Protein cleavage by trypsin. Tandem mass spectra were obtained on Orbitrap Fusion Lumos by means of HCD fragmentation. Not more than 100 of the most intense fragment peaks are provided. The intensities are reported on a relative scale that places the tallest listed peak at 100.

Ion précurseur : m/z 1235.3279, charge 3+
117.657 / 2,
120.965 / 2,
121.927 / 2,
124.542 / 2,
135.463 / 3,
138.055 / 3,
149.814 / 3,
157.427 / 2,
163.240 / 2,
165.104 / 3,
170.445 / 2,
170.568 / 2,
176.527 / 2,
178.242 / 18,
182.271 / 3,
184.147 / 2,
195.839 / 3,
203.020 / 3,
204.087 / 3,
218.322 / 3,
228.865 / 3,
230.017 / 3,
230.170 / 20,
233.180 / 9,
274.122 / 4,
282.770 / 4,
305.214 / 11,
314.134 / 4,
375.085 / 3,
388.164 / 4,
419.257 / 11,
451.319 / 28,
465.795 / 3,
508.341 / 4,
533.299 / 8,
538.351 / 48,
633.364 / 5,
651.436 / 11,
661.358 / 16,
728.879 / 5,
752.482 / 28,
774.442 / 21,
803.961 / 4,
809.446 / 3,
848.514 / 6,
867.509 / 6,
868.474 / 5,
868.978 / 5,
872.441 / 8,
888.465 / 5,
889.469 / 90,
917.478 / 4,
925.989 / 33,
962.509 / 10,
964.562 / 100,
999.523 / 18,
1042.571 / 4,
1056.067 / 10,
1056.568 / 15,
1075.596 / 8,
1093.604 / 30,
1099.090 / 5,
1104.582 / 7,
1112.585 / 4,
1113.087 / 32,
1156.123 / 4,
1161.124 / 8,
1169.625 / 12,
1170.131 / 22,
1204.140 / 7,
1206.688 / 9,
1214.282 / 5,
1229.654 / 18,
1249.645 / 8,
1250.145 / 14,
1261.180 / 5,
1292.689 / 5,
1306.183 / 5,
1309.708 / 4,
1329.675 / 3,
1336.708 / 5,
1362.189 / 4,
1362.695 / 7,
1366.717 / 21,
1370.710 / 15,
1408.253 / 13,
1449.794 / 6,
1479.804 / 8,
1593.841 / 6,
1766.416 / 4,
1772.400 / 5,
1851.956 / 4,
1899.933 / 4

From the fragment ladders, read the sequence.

Neutral precursor mass: 3702.962 Da, from m/z 1235.3279 at charge 3+.

The y series is read from the C-terminus and starts from water plus a proton (19.018):
y1 451.319: +432.301 = K(+304.21)
y2 538.351: +87.032 = S
y3 651.436: +113.085 = L/I
y4 752.482: +101.046 = T
y5 867.509: +115.027 = D
y6 964.562: +97.053 = P
y7 1093.604: +129.042 = E
y8 1206.688: +113.084 = L/I
y9 1366.717: +160.029 = C(+57.02)
y10 1479.804: +113.087 = L/I
y11 1593.841: +114.037 = N
Intact peptide (MH+) less the final y ion: 2110.13 = residues left unassigned

From a start of one proton (1.007), the b ions read from the N-terminal end:
b1 419.257: +418.250 = N with the terminal +304.21
b2 533.299: +114.042 = N
b3 661.358: +128.059 = Q
b4 774.442: +113.084 = L/I
b5 889.469: +115.027 = D

Given the precursor mass, the b ion at 889.469 and the y ion at 1593.841 break bonds that are 1221.67 apart: residues left unassigned

What the steps support is (tmtpro)-NNQLD[1221.67 Da]NLC(cam)LEPDTLSK(tmtpro); they leave the rest open. Read L as L or I.

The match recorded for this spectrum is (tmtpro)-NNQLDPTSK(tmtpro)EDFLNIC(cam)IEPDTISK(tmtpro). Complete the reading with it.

PTSK(tmtpro)EDFL accounts for the 1221.67 gap (calc. 1221.657).
The peptide's calculated mass is 3702.960 Da.

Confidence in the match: confident
Fragment annotation: int(IC(cam)) (274.122), whole tag (305.214), int(DPT) (314.134), int(NIC(cam)) (388.164), b1 (419.257), y1 (451.319), b2 (533.299), y2 (538.351), a3 (633.364), y3 (651.436), b3 (661.358), y4 (752.482), b4 (774.442), b9^2 (803.961), y5 (867.509), b10^2 (868.474), b10^2 iso1 (868.978), b5-NH3 (872.441), b5 (889.469), b11-NH3^2 (917.478), b11^2 (925.989), int(PTSK(tmtpro)ED) (962.509), y6 (964.562), b12^2 (999.523), b13^2 (1056.067), b13^2 iso1 (1056.568), y7-H2O (1075.596), y7 (1093.604), b14-NH3^2 (1104.582), b14^2 (1113.087), b15-NH3^2 (1161.124), b15^2 (1169.625), b15^2 iso1 (1170.131), y8 (1206.688), parent-NH3^3 (1229.654), b16^2 (1249.645), b16^2 iso1 (1250.145), b17^2 (1306.183), b18-NH3^2 (1362.189), b18-NH3^2 iso1 (1362.695), y9 (1366.717), b18^2 (1370.710), y19^2 (1408.253), y10 (1479.804), y11 (1593.841)